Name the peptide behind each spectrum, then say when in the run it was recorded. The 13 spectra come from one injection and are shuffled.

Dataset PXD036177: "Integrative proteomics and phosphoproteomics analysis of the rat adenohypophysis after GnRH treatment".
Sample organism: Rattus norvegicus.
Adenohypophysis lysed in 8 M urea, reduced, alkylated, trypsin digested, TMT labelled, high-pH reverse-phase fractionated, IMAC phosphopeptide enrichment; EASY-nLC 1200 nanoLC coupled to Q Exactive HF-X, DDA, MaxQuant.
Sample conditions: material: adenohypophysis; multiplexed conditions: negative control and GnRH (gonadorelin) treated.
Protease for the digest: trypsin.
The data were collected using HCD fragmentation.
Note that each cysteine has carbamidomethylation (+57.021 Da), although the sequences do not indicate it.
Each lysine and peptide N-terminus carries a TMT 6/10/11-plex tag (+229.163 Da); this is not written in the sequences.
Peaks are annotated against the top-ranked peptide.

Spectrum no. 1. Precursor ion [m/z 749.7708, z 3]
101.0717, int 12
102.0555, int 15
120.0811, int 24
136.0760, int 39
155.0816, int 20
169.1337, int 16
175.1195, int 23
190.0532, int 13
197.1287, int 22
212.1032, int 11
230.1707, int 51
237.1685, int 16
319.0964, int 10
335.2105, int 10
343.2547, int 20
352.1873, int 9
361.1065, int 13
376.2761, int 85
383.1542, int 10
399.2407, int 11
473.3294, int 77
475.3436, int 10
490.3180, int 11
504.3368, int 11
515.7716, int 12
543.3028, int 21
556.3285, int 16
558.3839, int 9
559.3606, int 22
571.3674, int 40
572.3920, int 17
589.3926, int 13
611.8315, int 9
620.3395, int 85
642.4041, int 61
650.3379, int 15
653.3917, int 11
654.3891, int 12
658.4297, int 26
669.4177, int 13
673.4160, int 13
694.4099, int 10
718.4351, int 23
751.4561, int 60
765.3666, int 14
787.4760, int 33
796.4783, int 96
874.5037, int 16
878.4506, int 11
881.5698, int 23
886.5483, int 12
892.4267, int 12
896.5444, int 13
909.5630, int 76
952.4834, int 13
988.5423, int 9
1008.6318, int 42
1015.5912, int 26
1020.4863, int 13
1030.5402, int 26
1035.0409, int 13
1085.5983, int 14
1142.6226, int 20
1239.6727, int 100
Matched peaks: 175.12 -> y1+ +R | 559.36 -> y5+ | 658.43 -> y6+ +V | 787.48 -> y7+ +E | 874.50 -> y8+ +S | 988.54 -> y9+ +N | 1085.60 -> y10+ +P | 543.30 -> y10++ | 1142.62 -> y11+ +G | 1239.67 -> y12+ +P | 620.34 -> y12++ | 343.25 -> b1+ +L | 571.37 -> b3+ +LD | 642.40 -> b4+ +A | 796.48 -> b6+ +PG | 909.56 -> b7+ +I | 1008.63 -> b8+ +V | 611.83 -> y12-NH3++ | 881.57 -> a7+ | 155.08 -> int(PG) | 169.13 -> int(VP-CO) | 197.13 -> int(VP) | 212.10 -> int(PN) | 102.06 -> imm E | 230.17 -> intact tag
Assignment: LLDAPGIVPGPNSEVGTILR [0.99]
Recorded at 50.1 min

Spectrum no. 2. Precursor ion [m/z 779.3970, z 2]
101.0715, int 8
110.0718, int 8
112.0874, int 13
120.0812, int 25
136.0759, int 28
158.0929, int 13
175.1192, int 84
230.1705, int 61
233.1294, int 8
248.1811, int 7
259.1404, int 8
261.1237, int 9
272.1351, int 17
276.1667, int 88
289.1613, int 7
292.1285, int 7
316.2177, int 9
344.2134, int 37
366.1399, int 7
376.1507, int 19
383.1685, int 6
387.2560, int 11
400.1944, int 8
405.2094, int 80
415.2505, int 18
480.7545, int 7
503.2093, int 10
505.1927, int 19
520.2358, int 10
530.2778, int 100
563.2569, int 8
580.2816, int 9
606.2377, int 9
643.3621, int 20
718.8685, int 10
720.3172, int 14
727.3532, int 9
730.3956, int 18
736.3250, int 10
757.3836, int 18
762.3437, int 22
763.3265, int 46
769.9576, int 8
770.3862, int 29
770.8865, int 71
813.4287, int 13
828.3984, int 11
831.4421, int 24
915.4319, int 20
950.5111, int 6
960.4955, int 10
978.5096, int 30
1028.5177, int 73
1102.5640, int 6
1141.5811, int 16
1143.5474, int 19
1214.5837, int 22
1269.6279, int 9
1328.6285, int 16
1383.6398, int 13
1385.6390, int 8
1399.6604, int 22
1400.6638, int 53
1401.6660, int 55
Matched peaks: 175.12 -> y1+ +R | 289.16 -> y2+ +N | 580.28 -> y4+ +YQ | 727.35 -> y5+ +F | 828.40 -> y6+ +T | 915.43 -> y7+ +S | 1028.52 -> y8+ +L | 1143.55 -> y9+ +D | 1214.58 -> y10+ +A | 344.21 -> b1+ +N | 415.25 -> b2+ +A | 530.28 -> b3+ +D | 643.36 -> b4+ +L | 730.40 -> b5+ +S | 831.44 -> b6+ +T | 978.51 -> b7+ +F | 1141.58 -> b8+ +Y | 1269.63 -> b9+ +Q | 158.09 -> y1-NH3+ | 272.14 -> y2-NH3+ | 400.19 -> y3-NH3+ | 563.26 -> y4-NH3+ | 813.43 -> b6-H2O+ | 960.50 -> b7-H2O+ | 316.22 -> a1+ | 387.26 -> a2+ | 950.51 -> a7+ | 770.39 -> precursor-H2O++ | 770.89 -> precursor-NH3++ | 292.13 -> int(YQ) | 101.07 -> imm Q | 112.09 -> imm R-NH3 | 120.08 -> imm F | 136.08 -> imm Y | 230.17 -> intact tag
Assignment: NADLSTFYQNR [0.99]
Recorded at 32.9 min

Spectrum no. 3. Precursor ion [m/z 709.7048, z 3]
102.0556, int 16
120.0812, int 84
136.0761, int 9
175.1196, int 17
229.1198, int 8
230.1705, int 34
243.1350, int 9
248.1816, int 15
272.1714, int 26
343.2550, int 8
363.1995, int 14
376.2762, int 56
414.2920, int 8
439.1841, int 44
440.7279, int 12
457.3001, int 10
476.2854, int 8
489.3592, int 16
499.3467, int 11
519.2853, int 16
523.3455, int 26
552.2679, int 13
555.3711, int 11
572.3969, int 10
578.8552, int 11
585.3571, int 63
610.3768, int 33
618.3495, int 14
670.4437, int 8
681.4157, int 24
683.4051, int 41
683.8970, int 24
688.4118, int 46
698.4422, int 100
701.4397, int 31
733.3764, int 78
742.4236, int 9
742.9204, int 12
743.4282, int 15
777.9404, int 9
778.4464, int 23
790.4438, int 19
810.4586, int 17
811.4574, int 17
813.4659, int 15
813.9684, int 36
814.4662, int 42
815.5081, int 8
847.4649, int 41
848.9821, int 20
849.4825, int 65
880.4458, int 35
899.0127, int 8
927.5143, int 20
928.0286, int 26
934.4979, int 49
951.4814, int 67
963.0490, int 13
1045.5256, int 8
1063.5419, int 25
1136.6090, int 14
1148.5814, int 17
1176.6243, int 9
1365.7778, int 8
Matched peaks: 175.12 -> y1+ +R | 363.20 -> y3+ +ST | 476.29 -> y4+ +L | 790.44 -> y8+ | 847.46 -> y9+ +G | 934.50 -> y10+ +S | 1063.54 -> y11+ +E | 1176.62 -> y12+ +L | 519.29 -> b3+ +TGM | 618.35 -> b4+ +V | 733.38 -> b5+ +D | 880.45 -> b6+ +F | 951.48 -> b7+ +A | 1045.53 -> y11-H2O+ | 102.06 -> imm E | 120.08 -> imm F | 230.17 -> intact tag
Assignment: TGMVDFALESGGGSILSTR [0.99]
Recorded at 48.5 min

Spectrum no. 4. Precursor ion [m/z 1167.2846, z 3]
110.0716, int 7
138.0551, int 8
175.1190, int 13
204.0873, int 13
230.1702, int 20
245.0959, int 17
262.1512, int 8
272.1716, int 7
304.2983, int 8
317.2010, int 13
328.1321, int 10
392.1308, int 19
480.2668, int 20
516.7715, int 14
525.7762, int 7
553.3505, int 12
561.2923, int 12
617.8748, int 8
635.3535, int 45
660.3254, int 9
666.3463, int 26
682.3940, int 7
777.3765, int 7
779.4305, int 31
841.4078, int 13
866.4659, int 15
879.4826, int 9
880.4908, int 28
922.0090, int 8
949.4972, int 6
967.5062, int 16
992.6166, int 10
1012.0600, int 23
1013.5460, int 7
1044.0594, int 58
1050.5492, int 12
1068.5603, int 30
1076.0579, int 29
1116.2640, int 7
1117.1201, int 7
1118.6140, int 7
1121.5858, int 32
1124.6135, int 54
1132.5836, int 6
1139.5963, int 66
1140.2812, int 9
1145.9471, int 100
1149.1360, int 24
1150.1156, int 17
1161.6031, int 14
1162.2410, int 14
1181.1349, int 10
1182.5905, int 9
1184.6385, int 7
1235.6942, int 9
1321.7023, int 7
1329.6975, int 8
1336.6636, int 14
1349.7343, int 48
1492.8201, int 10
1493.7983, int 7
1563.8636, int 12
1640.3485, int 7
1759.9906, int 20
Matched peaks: 175.12 -> y1+ +R | 262.15 -> y2+ +S | 635.35 -> y5+ +PYI | 992.62 -> y6+ +K | 553.35 -> y7++ +I | 617.87 -> y8++ +E | 682.39 -> y9++ +E | 1492.82 -> y10+ +E | 1563.86 -> y11+ +A | 1759.99 -> y13+ +PV | 880.49 -> y13++ | 1076.06 -> y16++ +PM(ox)M(ox) | 1181.13 -> y18++ +PL | 317.20 -> b1+ +S | 480.27 -> b2+ +Y | 666.35 -> b3+ +W | 779.43 -> b4+ +L | 866.47 -> b5+ +S | 967.51 -> b6+ +T | 1068.56 -> b7+ +T | 1139.60 -> b8+ +A | 1349.73 -> b10+ +PL | 1044.06 -> y16-CH4SO++ | 949.50 -> b6-H2O+ | 1050.55 -> b7-H2O+ | 1121.59 -> b8-H2O+ | 1145.95 -> precursor-CH4SO+++ | 1161.60 -> precursor-NH3+++ | 245.10 -> int(PM(ox)) | 392.13 -> int(PM(ox)M(ox)) | 230.17 -> intact tag
Assignment: SYWLSTTAPLPM(ox)M(ox)PVAEEEIKPYISR [0.99]
Recorded at 48.1 min

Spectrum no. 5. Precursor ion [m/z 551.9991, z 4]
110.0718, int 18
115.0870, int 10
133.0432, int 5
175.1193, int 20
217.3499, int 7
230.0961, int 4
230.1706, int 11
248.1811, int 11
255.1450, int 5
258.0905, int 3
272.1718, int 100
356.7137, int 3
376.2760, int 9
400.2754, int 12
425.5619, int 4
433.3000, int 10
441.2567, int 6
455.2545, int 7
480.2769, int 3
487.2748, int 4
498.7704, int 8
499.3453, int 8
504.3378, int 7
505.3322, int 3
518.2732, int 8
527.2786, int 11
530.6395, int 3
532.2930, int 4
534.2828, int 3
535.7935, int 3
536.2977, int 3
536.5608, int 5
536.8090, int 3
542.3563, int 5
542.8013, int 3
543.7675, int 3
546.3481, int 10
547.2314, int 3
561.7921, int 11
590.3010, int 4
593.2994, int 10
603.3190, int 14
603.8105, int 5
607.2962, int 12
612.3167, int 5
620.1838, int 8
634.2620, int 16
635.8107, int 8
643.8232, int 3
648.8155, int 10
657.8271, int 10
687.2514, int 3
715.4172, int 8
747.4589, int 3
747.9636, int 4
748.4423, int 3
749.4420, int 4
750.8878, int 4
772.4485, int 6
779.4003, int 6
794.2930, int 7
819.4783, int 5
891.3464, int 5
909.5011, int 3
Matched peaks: 175.12 -> y1+ +R | 272.17 -> y2+ +P | 547.23 -> y4+ +CD | 634.26 -> y5+ +S | 794.29 -> y6+ +C | 891.35 -> y7+ +P | 400.28 -> b2+ +GI | 499.35 -> b3+ +V | 715.42 -> b5+ +TD | 772.45 -> b6+ +G | 909.50 -> b7+ +H | 455.25 -> b7++ | 498.77 -> b8++ +S | 527.28 -> b9++ +G | 607.30 -> b10++ +C | 657.83 -> b11++ +T | 255.15 -> y2-NH3+ | 518.27 -> b9-H2O++ | 648.82 -> b11-H2O++ | 230.10 -> int(PC-CO) | 258.09 -> int(PC) | 620.18 -> int(PCSCD) | 110.07 -> imm H | 133.04 -> imm C(cam) | 230.17 -> intact tag
Assignment: GIVTDGHSGCTPCSCDPR [0.99]
Recorded at 17.9 min

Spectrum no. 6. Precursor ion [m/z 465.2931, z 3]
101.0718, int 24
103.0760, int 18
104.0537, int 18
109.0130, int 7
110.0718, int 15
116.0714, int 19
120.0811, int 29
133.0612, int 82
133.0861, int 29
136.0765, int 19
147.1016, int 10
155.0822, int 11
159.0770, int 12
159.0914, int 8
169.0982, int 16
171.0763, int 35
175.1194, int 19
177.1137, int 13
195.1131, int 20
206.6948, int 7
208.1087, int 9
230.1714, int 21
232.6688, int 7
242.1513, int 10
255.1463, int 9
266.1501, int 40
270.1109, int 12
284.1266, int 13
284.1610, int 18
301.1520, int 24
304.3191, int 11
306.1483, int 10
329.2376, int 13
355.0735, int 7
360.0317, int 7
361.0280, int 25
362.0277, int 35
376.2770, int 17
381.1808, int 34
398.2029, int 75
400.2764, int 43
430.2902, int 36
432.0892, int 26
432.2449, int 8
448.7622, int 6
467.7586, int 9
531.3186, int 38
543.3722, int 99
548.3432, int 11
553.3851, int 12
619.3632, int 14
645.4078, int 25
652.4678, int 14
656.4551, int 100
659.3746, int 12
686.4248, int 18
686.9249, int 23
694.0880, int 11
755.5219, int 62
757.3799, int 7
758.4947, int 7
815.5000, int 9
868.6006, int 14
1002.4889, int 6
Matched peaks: 133.06 -> y1+ +N | 301.15 -> y3+ +PA | 398.20 -> y4+ +P | 430.29 -> b2+ +SL | 543.37 -> b3+ +L | 656.46 -> b4+ +L | 755.52 -> b5+ +V | 868.60 -> b6+ +L | 284.13 -> y3-NH3+ | 381.18 -> y4-NH3+ | 266.15 -> int(PPA) | 101.07 -> imm Q | 230.17 -> intact tag
Assignment: SLLLVLQPPAN [0.99]
Recorded at 53.5 min

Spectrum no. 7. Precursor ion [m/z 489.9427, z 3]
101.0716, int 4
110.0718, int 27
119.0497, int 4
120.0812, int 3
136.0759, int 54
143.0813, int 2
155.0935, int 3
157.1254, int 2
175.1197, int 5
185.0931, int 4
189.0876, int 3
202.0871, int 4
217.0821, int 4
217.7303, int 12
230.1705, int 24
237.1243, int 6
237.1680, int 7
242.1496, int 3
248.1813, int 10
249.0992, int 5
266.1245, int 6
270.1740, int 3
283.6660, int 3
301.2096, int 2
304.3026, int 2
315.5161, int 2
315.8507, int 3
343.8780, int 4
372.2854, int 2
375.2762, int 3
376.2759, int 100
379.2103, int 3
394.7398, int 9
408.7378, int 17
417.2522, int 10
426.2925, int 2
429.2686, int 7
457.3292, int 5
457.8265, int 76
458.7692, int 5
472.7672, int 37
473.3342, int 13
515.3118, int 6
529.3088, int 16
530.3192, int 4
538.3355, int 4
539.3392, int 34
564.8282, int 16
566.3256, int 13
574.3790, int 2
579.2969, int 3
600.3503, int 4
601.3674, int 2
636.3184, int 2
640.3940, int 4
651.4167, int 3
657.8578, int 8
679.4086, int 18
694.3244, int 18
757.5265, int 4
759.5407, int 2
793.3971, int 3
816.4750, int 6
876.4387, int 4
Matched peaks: 376.28 -> y1+ +K | 473.33 -> y2+ +P | 237.17 -> y2++ | 574.38 -> y3+ +T | 579.30 -> b3+ +GEY | 694.32 -> b4+ +D | 793.40 -> b5+ +V | 876.44 -> b6-H2O+ | 136.08 -> imm Y | 230.17 -> intact tag
Assignment: GEYDVTTPK [0.99]
Recorded at 26.3 min

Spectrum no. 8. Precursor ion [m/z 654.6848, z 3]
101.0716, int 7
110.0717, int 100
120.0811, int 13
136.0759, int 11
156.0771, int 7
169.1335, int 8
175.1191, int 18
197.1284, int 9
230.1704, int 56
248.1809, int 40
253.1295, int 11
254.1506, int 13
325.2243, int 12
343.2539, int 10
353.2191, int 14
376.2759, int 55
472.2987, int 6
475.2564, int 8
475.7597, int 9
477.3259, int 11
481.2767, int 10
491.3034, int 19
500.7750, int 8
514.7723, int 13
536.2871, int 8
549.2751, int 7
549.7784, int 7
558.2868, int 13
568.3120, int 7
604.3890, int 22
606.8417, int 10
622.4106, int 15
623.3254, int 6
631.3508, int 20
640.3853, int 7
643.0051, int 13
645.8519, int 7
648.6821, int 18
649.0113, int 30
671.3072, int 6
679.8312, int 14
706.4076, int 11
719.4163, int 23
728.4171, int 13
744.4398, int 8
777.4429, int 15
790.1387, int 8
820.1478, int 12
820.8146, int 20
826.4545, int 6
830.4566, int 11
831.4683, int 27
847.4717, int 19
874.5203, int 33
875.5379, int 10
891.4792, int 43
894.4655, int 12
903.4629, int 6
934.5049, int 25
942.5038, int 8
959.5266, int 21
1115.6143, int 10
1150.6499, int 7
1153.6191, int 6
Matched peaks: 376.28 -> y1+ +K | 491.30 -> y2+ +D | 604.39 -> y3+ +L | 719.42 -> y4+ +D | 847.47 -> y5+ +Q | 934.50 -> y6+ +S | 536.29 -> y7++ +H | 343.25 -> b1+ +L | 472.30 -> b2+ +E | 706.41 -> b4+ +FS | 777.44 -> b5+ +A | 891.48 -> b6+ +N | 514.77 -> b7++ +H | 558.29 -> b8++ +S | 679.83 -> b10++ +QD | 830.46 -> y5-NH3+ | 549.28 -> b8-H2O++ | 549.78 -> b8-NH3++ | 648.68 -> precursor-H2O+++ | 649.01 -> precursor-NH3+++ | 101.07 -> imm Q | 110.07 -> imm H | 120.08 -> imm F | 230.17 -> intact tag
Assignment: LEFSANHSQDLDK [0.99]
Recorded at 32.1 min

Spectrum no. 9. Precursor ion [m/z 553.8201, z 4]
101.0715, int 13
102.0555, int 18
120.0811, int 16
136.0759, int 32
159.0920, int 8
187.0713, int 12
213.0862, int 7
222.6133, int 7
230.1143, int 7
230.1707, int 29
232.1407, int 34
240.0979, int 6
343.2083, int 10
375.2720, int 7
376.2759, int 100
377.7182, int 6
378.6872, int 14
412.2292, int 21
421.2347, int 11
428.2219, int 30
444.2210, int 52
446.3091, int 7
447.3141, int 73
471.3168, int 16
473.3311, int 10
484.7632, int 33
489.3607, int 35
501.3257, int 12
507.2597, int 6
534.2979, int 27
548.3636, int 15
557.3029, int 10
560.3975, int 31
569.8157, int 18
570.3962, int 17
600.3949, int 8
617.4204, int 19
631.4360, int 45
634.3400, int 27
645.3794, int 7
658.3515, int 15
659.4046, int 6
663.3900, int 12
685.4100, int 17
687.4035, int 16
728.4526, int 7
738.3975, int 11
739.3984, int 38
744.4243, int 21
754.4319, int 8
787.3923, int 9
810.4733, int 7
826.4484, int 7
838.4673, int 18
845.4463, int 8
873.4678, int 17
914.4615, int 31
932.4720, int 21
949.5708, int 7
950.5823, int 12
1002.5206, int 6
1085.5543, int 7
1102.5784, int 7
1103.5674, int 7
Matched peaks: 376.28 -> y1+ +K | 489.36 -> y2+ +L | 617.42 -> y3+ +Q | 378.69 -> b4++ | 428.22 -> b5++ +V | 484.76 -> b6++ +L | 534.30 -> b7++ +V | 569.82 -> b8++ +A | 634.34 -> b9++ +E | 600.39 -> y3-NH3+ | 728.45 -> y4-NH3+ | 101.07 -> imm Q | 102.06 -> imm E | 230.17 -> intact tag
Assignment: M(ox)QHNVLVAEVTQQLK [0.99]
Probably mixed in: ITGWGEETLPDGR (3+, m/z 553.96): 232.14 -> y2+ | 444.22 -> y4+ | 501.33 -> b3+ | 557.30 -> y5+ | 658.35 -> y6+ | 687.40 -> b4+ | 744.42 -> b5+ | 787.39 -> y7+ | 873.47 -> b6+
Recorded at 41.9 min

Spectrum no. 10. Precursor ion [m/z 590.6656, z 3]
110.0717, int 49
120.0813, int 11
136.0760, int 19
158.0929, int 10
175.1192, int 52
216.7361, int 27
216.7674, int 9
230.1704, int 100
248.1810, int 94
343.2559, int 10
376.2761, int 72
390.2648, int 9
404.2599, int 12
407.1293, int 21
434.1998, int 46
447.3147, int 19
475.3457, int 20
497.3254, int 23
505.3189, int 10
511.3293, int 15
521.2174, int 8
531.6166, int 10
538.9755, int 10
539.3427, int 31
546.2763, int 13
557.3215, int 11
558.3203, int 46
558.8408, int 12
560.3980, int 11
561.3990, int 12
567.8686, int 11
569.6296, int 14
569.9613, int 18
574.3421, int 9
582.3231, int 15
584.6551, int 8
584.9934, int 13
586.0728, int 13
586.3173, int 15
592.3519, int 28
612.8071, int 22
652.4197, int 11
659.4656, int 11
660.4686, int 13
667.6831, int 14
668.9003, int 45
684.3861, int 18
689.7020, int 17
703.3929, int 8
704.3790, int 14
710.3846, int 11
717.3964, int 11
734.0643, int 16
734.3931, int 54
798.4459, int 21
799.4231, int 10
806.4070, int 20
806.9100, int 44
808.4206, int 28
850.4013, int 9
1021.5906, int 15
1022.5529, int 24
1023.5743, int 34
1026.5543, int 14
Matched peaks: 175.12 -> y1+ +R | 434.20 -> y4+ +SGD | 850.40 -> y8+ | 404.26 -> b3++ +KGY | 511.33 -> b5++ +LT | 567.87 -> b6++ +L | 668.90 -> b8++ +SD | 798.45 -> b11++ +SGD | 158.09 -> y1-NH3+ | 584.66 -> precursor-H2O+++ | 584.99 -> precursor-NH3+++ | 136.08 -> imm Y | 230.17 -> intact tag
Assignment: KGYLTLSDSGDR [0.99]
Recorded at 28.9 min

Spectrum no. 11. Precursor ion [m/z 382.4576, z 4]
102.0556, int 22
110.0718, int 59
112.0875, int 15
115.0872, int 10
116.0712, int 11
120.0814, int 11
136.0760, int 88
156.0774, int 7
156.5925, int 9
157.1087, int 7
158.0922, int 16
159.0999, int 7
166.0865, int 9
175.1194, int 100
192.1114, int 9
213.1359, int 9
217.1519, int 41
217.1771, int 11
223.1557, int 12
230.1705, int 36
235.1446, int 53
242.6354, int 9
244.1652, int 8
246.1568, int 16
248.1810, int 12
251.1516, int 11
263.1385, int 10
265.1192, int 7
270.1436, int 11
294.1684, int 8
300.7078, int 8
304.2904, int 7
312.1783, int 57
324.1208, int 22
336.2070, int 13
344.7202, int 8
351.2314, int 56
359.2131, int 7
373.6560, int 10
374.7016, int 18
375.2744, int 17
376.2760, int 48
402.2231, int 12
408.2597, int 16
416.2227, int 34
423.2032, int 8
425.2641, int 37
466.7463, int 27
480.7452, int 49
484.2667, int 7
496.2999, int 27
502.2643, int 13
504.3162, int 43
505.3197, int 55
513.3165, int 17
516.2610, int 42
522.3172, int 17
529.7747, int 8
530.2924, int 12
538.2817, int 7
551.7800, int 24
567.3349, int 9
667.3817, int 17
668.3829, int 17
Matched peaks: 175.12 -> y1+ +R | 312.18 -> y2+ +H | 156.59 -> y2++ | 425.26 -> y3+ +L | 213.14 -> y3++ | 496.30 -> y4+ +A | 567.33 -> y5+ +A | 244.17 -> b2++ +RT | 336.21 -> b4++ +PS | 416.22 -> b5++ +C | 480.75 -> b6++ +E | 516.26 -> b7++ +A | 551.78 -> b8++ +A | 157.11 -> y1-H2O+ | 158.09 -> y1-NH3+ | 294.17 -> y2-H2O+ | 102.06 -> imm E | 110.07 -> imm H | 112.09 -> imm R-NH3 | 230.17 -> intact tag
Assignment: RTPSCEAALHR [0.99]
Recorded at 10.2 min

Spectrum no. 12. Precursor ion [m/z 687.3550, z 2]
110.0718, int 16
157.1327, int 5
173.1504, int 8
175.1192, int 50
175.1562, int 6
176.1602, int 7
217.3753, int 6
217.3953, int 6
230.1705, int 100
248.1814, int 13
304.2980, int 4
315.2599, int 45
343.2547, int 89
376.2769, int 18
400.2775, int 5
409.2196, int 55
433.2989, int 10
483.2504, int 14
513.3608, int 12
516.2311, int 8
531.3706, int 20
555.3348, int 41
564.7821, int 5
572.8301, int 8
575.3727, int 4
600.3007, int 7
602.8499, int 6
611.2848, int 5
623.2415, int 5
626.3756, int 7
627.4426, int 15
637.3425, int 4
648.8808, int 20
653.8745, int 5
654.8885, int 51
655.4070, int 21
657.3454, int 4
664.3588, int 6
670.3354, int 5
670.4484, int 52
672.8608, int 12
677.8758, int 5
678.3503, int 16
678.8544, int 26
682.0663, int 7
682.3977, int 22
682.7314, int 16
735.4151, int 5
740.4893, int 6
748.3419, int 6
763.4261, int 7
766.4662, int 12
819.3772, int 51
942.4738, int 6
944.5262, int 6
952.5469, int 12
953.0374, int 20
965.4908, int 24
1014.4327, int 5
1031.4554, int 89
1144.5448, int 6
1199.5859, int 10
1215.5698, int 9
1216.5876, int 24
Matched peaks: 175.12 -> y1+ +R | 409.22 -> y3+ +YA | 611.28 -> y5+ +SD | 748.34 -> y6+ +H | 819.38 -> y7+ +A | 1031.46 -> y9+ +PD | 516.23 -> y9++ | 343.25 -> b1+ +L | 555.33 -> b3+ +PD | 626.38 -> b4+ +A | 763.43 -> b5+ +H | 965.49 -> b7+ +SD | 483.25 -> b7++ | 564.78 -> b8++ +Y | 1199.59 -> b9+ +A | 600.30 -> b9++ | 1014.43 -> y9-NH3+ | 315.26 -> a1+ | 678.35 -> precursor-H2O++ | 623.24 -> int(PDAHSD) | 110.07 -> imm H | 230.17 -> intact tag | 678.85 -> precursor-H2O++ M+1
Assignment: LPDAHSDYAR [0.99]
Recorded at 19.8 min

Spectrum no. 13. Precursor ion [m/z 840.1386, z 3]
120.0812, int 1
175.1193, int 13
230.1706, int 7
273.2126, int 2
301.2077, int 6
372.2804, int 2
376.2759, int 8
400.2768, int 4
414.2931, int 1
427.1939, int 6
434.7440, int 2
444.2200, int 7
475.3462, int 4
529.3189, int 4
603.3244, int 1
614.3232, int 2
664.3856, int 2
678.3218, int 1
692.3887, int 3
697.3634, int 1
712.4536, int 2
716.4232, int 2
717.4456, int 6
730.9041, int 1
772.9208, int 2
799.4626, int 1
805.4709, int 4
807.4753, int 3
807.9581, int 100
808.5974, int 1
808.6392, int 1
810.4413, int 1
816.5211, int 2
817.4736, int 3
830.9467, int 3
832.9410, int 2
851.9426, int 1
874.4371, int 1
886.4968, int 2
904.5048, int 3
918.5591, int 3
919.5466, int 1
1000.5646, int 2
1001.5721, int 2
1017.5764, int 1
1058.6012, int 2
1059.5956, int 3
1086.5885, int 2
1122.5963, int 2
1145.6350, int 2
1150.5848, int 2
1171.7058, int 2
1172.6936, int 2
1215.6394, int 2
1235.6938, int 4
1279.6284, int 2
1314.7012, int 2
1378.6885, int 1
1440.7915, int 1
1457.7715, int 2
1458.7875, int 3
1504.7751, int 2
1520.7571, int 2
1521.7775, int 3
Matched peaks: 376.28 -> y1+ +K | 475.35 -> y2+ +V | 717.45 -> y4+ +NQ | 816.52 -> y5+ +V | 1059.60 -> y7+ +NE | 1172.69 -> y8+ +L | 807.96 -> y12++ | 716.42 -> b4+ | 817.47 -> b5+ +T | 904.50 -> b6+ +S | 1017.58 -> b7+ +L | 1145.64 -> b8+ +Q | 799.46 -> b5-H2O+ | 886.50 -> b6-H2O+ | 1215.64 -> b9-NH3+ | 230.17 -> intact tag
Assignment: ELMLTSLQSNLNEVNQVK [0.99]
Recorded at 48.7 min